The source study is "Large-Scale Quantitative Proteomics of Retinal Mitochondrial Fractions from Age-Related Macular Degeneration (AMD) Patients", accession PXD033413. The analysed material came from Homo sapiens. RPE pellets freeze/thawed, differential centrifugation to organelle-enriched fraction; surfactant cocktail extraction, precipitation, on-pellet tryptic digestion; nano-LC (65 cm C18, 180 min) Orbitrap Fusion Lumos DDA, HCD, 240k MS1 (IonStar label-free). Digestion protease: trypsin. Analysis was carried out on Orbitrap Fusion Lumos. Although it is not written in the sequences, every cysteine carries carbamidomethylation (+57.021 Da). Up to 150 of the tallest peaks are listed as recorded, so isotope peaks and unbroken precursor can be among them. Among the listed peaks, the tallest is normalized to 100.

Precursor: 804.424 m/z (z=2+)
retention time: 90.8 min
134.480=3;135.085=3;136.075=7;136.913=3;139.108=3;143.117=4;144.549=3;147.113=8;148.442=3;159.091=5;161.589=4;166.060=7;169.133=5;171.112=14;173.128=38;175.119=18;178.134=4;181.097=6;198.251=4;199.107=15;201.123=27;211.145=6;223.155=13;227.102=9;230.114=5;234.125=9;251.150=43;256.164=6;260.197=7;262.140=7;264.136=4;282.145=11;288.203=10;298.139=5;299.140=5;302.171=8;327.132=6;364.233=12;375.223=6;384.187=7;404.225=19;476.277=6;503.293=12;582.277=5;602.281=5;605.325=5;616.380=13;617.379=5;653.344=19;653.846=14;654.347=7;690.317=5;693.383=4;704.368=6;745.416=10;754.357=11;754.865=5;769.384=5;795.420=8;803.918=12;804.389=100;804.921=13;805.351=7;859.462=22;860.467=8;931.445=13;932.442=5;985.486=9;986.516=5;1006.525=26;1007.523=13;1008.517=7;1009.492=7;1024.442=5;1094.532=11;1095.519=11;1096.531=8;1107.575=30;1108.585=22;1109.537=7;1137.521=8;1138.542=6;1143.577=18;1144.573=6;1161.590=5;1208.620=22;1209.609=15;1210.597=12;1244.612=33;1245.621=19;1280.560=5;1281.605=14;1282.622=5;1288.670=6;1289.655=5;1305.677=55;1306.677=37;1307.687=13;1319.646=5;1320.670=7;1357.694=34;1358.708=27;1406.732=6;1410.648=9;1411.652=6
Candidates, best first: {"LHLTSAYEYLELR": "99%"}
Modifications: none
Chemical formula: C74H114N18O22
Theoretical neutral mass: 1606.8355 Da
Matched intensity: 22%
Bond coverage: 7 of 12
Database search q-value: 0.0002
Protein's organism: Homo sapiens
Neutral mass: 1606.833 Da
Order not fixed by the main ion series: L1-H2, S5-A6, Y7-E8, Y9-E11
Fragment matches:
mz,ion
251.150,b(2)
1357.694,y(11)
1244.612,y(10)
1358.708,y(11)+i
1245.621,y(10)+i
175.119,y(1)
1143.577,y(9)
223.155,a(2)
364.233,b(3)
288.203,y(2)
985.486,y(7)
795.420,p-H2O^2
302.171,internal LTS
136.075,imm. Y
1144.573,y(9)+i
693.383,y(5)